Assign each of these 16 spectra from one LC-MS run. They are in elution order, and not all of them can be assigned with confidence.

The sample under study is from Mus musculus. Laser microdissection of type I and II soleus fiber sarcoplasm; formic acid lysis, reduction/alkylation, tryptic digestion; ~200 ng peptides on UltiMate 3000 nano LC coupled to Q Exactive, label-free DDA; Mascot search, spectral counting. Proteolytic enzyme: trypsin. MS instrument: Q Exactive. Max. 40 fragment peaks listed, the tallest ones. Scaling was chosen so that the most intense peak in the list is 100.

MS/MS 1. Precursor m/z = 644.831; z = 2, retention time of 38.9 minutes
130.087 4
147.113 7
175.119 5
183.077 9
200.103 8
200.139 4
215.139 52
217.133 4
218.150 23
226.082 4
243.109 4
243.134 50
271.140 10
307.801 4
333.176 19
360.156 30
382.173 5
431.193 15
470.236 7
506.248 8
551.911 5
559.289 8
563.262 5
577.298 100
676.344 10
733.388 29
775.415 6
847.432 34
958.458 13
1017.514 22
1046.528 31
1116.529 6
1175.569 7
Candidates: {"IEAQNK(fo)PFDAK": "90%"}
Theoretical neutral mass: 1287.6459 Da
Intensity explained: 84%
Precursor neutral mass: 1287.647 Da
Fragment assignments: 130.087 [y1-NH3], 147.113 [y1], 200.103 [internal AQ], 200.139 [y2-H2O], 215.139 [a2], 218.150 [y2], 243.109 [internal QN], 243.134 [b2], 271.140 [internal NK(fo)], 333.176 [y3], 360.156 [internal PFD], 431.193 [internal PFDA], 470.236 [b8-NH3^2+], 559.289 [y5-H2O], 563.262 [b10-NH3^2+], 577.298 [y5], 733.388 [y6], 847.432 [y7], 958.458 [y8-NH3], 1046.528 [y9], 1175.569 [y10]

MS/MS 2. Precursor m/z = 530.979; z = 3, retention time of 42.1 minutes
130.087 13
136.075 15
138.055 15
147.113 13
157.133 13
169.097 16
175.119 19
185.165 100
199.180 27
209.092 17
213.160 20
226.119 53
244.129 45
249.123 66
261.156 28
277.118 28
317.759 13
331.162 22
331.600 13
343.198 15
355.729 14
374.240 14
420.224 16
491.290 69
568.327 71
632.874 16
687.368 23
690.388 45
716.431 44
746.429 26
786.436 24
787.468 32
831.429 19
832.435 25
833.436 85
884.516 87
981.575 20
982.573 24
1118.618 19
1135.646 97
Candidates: {"VLDKPGPPAS(fo)VKINK": "50%", "VLDKPGPPASVK(fo)INK": "40%"}
Protein match: Titin (Ttn, A2ASS6)
Precursor neutral mass: 1589.915 Da
Fragment assignments (best match): 130.087 [y1-NH3], 147.113 [y1], 169.097 [internal PA], 185.165 [a2], 213.160 [b2], 244.129 [y2-NH3], 261.156 [y2], 343.198 [internal S(fo)VK], 374.240 [y3], 420.224 [internal PGPPA], 491.290 [y9^2+], 568.327 [y11^2+], 690.388 [b7-NH3], 716.431 [y6], 746.429 [y14^2+], 787.468 [y7], 884.516 [y8], 981.575 [y9], 982.573 [y9 iso1], 1118.618 [y11-NH3], 1135.646 [y11]

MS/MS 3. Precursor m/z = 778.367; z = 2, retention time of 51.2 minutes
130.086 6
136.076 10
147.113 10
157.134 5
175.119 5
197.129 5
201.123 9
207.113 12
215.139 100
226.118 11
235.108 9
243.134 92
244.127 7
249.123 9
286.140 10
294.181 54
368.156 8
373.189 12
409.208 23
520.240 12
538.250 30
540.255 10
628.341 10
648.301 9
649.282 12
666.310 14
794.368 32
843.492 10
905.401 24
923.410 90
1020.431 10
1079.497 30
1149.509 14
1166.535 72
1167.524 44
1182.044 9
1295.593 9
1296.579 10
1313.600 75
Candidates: {"IEFSK(fo)EQQEDFK": "90%"}
Theoretical neutral mass: 1554.7202 Da
Intensity explained: 84%
Protein match: Myosin light chain 1/3, skeletal muscle isoform (Myl1, P05977)
Precursor neutral mass: 1554.719 Da
Fragment assignments: 130.086 [y1-NH3], 147.113 [y1], 207.113 [internal FS-CO], 215.139 [a2], 226.118 [internal SK(fo)-H2O], 235.108 [internal FS], 243.134 [b2], 244.127 [internal SK(fo)], 286.140 [internal K(fo)E], 294.181 [y2], 409.208 [y3], 520.240 [y4-H2O], 538.250 [y4], 540.255 [y8^2+], 648.301 [y5-H2O], 649.282 [y5-NH3], 666.310 [y5], 794.368 [y6], 905.401 [y7-H2O], 923.410 [y7], 1079.497 [y8], 1149.509 [y9-NH3], 1166.535 [y9], 1295.593 [y10-H2O], 1296.579 [y10-NH3], 1313.600 [y10]

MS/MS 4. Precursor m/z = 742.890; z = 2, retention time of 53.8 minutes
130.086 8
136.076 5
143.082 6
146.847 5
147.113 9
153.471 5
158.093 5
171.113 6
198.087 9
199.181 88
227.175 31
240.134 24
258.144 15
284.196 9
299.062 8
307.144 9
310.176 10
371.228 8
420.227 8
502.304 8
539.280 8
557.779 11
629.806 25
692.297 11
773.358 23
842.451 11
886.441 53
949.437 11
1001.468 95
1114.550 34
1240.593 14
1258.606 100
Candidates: {"LLGSIDID(-h2o)HTQYK": "85%"}
Theoretical neutral mass: 1483.7671 Da
Intensity explained: 87%
Precursor neutral mass: 1483.765 Da
Fragment assignments: 130.086 [y1-NH3], 136.076 [imm(Y)], 147.113 [y1], 171.113 [internal LG], 199.181 [a2], 227.175 [b2], 240.134 [internal LGS-H2O], 258.144 [internal LGS], 284.196 [b3], 310.176 [y2], 371.228 [b4], 420.227 [y3-H2O], 539.280 [y4], 557.779 [y9^2+], 629.806 [y11^2+], 773.358 [y6], 886.441 [y7], 1001.468 [y8], 1114.550 [y9], 1240.593 [y11-H2O], 1258.606 [y11]

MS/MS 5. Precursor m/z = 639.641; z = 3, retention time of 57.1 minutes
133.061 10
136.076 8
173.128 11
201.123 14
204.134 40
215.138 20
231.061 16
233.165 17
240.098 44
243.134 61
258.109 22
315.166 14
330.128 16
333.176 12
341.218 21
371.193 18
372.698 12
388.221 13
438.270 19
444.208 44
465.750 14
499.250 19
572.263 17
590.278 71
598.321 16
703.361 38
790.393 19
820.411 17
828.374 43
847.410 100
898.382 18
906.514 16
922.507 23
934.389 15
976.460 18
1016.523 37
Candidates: {"LEQQVDDLEGSLEQEK(cam)": "45%", "LEQQVDDLEGSLEQE(cam)K": "25%"}
Precursor neutral mass: 1915.901 Da
Fragment assignments (best match): 173.128 [internal SL-CO], 201.123 [internal SL], 204.134 [y1], 215.138 [a2], 231.061 [internal DD], 240.098 [internal EQ-H2O], 243.134 [b2], 258.109 [internal EQ], 315.166 [y2-H2O], 330.128 [internal VDD], 333.176 [y2], 371.193 [b3], 444.208 [y3-NH3], 499.250 [b4], 572.263 [y4-H2O], 590.278 [y4], 598.321 [b5], 703.361 [y5], 790.393 [y6], 828.374 [b7], 847.410 [y7], 976.460 [y8]

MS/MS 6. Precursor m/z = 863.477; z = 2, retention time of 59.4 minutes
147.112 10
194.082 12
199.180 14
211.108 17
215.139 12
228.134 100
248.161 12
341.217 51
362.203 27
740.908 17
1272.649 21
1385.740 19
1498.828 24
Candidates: {"VQLLH(ox)TQNTSLINTK": "35%"}
Precursor neutral mass: 1724.939 Da
Fragment assignments: 147.112 [y1], 211.108 [b2-NH3], 228.134 [b2], 248.161 [y2], 341.217 [b3], 362.203 [y3], 740.908 [y13-H2O^2+], 1272.649 [y11], 1385.740 [y12], 1498.828 [y13]

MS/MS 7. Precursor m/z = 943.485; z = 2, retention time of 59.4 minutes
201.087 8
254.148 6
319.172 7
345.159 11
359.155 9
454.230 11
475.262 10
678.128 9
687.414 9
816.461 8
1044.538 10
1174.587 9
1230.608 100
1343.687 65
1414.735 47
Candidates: {"ASAELALGENNEVLK(fo)SGR": "90%"}
Theoretical neutral mass: 1884.9541 Da
Intensity explained: 89%
Protein match: Aspartate aminotransferase, mitochondrial (Got2, P05202)
Precursor neutral mass: 1884.955 Da
Fragment assignments: 201.087 [internal AE], 319.172 [y3], 359.155 [b4], 454.230 [b5-H2O], 475.262 [y4], 687.414 [y6], 816.461 [y7], 1044.538 [y9], 1230.608 [y11], 1343.687 [y12], 1414.735 [y13]

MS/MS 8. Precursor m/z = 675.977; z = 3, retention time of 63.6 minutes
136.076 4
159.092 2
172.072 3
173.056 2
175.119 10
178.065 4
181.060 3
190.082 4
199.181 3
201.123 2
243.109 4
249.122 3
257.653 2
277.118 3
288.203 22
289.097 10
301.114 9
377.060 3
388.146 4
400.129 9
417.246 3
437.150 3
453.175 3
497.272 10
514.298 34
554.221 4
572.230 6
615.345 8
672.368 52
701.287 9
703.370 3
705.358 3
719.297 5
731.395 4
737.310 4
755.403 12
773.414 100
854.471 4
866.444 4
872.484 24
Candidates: {"N(deam)GQSTTFEC(cam)QVTGTPEIR": "98%"}
Theoretical neutral mass: 2024.9109 Da
Intensity explained: 82%
Protein match: Titin (Ttn, A2ASS6)
Precursor neutral mass: 2024.909 Da
Fragment assignments: 173.056 [b2], 175.119 [y1], 201.123 [internal VT], 249.122 [internal TF], 257.653 [y4^2+], 277.118 [internal FE], 288.203 [y2], 289.097 [internal C(cam)Q], 301.114 [b3], 388.146 [b4], 417.246 [y3], 437.150 [internal FEC(cam)], 497.272 [y4-NH3], 514.298 [y4], 572.230 [b6-H2O], 615.345 [y5], 672.368 [y6], 719.297 [b7-H2O], 737.310 [b7], 755.403 [y7-H2O], 773.414 [y7], 854.471 [y8-H2O], 872.484 [y8]

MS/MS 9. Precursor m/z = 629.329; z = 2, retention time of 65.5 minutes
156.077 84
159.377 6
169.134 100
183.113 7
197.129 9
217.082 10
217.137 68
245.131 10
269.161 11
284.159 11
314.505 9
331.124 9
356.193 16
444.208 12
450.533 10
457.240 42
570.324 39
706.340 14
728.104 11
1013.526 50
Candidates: {"IMSENLLTSIH": "99%"}
Theoretical neutral mass: 1256.6435 Da
Intensity explained: 66%
Protein match: Titin (Ttn, A2ASS6)
Precursor neutral mass: 1256.643 Da
Specificity: one end was not made by the enzyme
Fragment assignments: 156.077 [y1], 217.082 [internal SE], 217.137 [a2], 245.131 [b2], 269.161 [y2], 331.124 [internal SEN], 356.193 [y3], 444.208 [internal SENL], 457.240 [y4], 570.324 [y5], 1013.526 [y9]

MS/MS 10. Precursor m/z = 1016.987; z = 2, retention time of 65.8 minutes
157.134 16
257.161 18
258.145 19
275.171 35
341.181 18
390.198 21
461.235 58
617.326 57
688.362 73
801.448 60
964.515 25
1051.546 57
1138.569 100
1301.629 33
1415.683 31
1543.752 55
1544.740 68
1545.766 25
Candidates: {"ALSSMGANYSSYLAK(fo)ADQK": "90%"}
Theoretical neutral mass: 2031.9572 Da
Intensity explained: 88%
Protein match: Troponin T, fast skeletal muscle (Tnnt3, Q9QZ47)
Precursor neutral mass: 2031.959 Da
Fragment assignments: 157.134 [a2], 257.161 [y2-H2O], 258.145 [y2-NH3], 275.171 [y2], 341.181 [b4-H2O], 390.198 [y3], 461.235 [y4], 617.326 [y5], 688.362 [y6], 801.448 [y7], 964.515 [y8], 1051.546 [y9], 1138.569 [y10], 1301.629 [y11], 1415.683 [y12], 1543.752 [y14]

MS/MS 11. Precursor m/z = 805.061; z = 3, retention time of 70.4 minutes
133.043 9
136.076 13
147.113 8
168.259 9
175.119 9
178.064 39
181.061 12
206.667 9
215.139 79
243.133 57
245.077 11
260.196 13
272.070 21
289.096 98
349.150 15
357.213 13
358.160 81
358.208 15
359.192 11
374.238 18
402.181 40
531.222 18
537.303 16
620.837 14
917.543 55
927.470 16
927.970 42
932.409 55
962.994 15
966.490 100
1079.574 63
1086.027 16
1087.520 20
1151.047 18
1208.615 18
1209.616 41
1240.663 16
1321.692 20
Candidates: {"IEDMAMMTHLH(cam)EPAVLYNLK": "60%", "IEDMAMMTHLHE(cam)PAVLYNLK": "15%"}
Precursor neutral mass: 2412.161 Da
Fragment assignments (best match): 136.076 [imm(Y)], 147.113 [y1], 215.139 [a2], 243.133 [b2], 260.196 [y2], 357.213 [y3-NH3], 358.160 [b3], 374.238 [y3], 537.303 [y4], 620.837 [y10^2+], 917.543 [y8], 927.470 [y15^2+], 962.994 [y16^2+], 1086.027 [y18^2+], 1240.663 [y10]

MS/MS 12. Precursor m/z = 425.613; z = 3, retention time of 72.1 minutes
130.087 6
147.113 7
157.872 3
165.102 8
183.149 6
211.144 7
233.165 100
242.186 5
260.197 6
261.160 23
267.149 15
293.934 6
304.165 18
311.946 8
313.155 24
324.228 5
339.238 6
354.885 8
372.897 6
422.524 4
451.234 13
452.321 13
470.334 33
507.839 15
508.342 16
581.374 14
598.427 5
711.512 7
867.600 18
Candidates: {"LFFK(fo)IKPLLK": "90%"}
Theoretical neutral mass: 1273.8162 Da
Intensity explained: 80%
Precursor neutral mass: 1273.817 Da
Fragment assignments: 130.087 [y1-NH3], 147.113 [y1], 183.149 [internal PL-CO], 211.144 [internal PL], 233.165 [a2], 242.186 [y2-H2O], 260.197 [y2], 261.160 [b2], 304.165 [internal FK(fo)], 324.228 [internal PLL], 339.238 [internal IKP], 451.234 [internal FFK(fo)], 452.321 [y4-H2O], 470.334 [y4], 507.839 [y8^2+], 508.342 [y8^2+ iso1], 581.374 [y9^2+], 598.427 [y5], 711.512 [y6], 867.600 [y7]

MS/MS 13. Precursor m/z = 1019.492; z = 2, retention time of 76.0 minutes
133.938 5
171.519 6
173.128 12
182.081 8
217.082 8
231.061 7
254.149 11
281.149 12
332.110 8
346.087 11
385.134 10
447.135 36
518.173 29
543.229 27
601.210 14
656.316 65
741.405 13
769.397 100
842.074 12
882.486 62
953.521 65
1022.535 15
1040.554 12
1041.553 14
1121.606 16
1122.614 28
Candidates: {"GGYHQLIIASVTDDDATVY": "90%"}
Theoretical neutral mass: 2036.9691 Da
Intensity explained: 79%
Protein match: Titin (Ttn, A2ASS6)
Precursor neutral mass: 2036.969 Da
Specificity: one end was not made by the enzyme
Fragment assignments: 182.081 [y1], 217.082 [internal TD], 231.061 [internal DD], 281.149 [y2], 332.110 [internal TDD], 346.087 [internal DDD], 447.135 [internal TDDD], 543.229 [b5], 656.316 [b6], 741.405 [a7], 769.397 [b7], 882.486 [b8], 953.521 [b9], 1022.535 [b10-H2O], 1040.554 [b10], 1041.553 [b10 iso1], 1121.606 [b11-H2O]

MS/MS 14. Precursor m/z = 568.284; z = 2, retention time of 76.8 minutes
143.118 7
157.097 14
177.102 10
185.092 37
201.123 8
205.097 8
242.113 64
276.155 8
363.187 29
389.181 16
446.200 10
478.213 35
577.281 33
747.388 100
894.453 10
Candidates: {"(fo)-GVGFGLVDSEK": "90%"}
Theoretical neutral mass: 1134.5557 Da
Intensity explained: 96%
Protein match: Calsequestrin-1 (Casq1, O09165)
Precursor neutral mass: 1134.553 Da
Fragment assignments: 157.097 [a2], 177.102 [internal GF-CO], 185.092 [b2], 205.097 [internal GF], 242.113 [b3], 276.155 [y2], 363.187 [y3], 389.181 [b4], 446.200 [b5], 478.213 [y4], 577.281 [y5], 747.388 [y7], 894.453 [y8]

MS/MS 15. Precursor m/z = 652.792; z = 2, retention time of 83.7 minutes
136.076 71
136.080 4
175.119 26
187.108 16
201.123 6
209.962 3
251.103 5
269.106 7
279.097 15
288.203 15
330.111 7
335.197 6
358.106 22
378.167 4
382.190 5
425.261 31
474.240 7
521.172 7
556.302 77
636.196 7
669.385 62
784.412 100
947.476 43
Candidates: {"C(pyrocam)DVYDIMHLR": "70%"}
Precursor neutral mass: 1303.569 Da
Fragment assignments: 136.076 [imm(Y)], 175.119 [y1], 251.103 [internal YD-CO], 269.106 [internal MH], 279.097 [internal YD], 288.203 [y2], 330.111 [a3], 335.197 [y5^2+], 358.106 [b3], 378.167 [internal DVY], 382.190 [internal IMH], 425.261 [y3], 474.240 [y7^2+], 521.172 [b4], 556.302 [y4], 636.196 [b5], 669.385 [y5], 784.412 [y6], 947.476 [y7]

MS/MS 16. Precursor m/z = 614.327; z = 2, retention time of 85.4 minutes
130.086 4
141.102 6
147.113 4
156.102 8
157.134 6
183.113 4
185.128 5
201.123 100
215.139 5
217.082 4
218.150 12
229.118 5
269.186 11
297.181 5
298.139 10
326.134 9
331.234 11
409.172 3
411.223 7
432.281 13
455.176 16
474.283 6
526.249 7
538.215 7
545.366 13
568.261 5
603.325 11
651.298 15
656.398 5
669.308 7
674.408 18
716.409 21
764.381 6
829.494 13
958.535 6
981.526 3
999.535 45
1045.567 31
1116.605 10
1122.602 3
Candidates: {"DID(-h2o)DLELTLAK": "75%", "DIDD(-h2o)LELTLAK": "15%"}
Precursor neutral mass: 1226.639 Da
Fragment assignments (best match): 130.086 [y1-NH3], 147.113 [y1], 157.134 [internal LA-CO], 185.128 [internal LA], 201.123 [a2], 215.139 [internal LT], 218.150 [y2], 229.118 [b2], 298.139 [a3], 326.134 [b3], 331.234 [y3], 432.281 [y4], 455.176 [internal D(-h2o)DLE], 545.366 [y5], 656.398 [y6-H2O], 674.408 [y6], 981.526 [y9-H2O], 999.535 [y9]